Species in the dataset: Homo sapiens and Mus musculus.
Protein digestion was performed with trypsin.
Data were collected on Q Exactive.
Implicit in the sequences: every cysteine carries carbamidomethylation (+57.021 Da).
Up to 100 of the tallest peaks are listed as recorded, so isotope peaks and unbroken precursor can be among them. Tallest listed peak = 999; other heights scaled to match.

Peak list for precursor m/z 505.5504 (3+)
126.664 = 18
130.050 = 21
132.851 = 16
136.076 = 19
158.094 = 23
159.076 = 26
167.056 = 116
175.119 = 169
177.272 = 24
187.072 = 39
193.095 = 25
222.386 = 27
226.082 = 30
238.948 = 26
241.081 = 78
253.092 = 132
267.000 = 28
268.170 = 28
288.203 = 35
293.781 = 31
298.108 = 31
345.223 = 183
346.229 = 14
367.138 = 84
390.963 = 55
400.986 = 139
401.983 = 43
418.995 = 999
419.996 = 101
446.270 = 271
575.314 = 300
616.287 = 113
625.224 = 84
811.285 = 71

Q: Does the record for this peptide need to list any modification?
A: No modification to report.

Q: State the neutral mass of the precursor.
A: Subtract 1.00728 from the m/z and multiply the result by 3: 1513.629 Da.

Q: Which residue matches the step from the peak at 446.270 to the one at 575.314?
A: The gap comes to 129.044. The residue that fits is glutamate (E), residue mass 129.043.

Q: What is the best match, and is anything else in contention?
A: DHNEEEGEETGLR (confidence 99%)

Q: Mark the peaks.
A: 158.09: y1-NH3 | 159.08: int. TG | 175.12: y1 | 187.07: int. EG | 253.09: b2 | 288.20: y2 | 345.22: y3 | 346.23: y3 isotope | 367.14: b3 | 446.27: y4 | 575.31: y5 | 625.22: b5 | 811.29: b7

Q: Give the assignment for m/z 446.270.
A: The peak at m/z 446.270 is the ion y4, which here means the last 4 residues (TGLR), charge 1+.

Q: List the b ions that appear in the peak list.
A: b2, b3, b5 and b7.

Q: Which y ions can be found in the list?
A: y1, y2, y3, y4 and y5.

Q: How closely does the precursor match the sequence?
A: With a calculated m/z of 505.5500, the error comes to +0.8 ppm.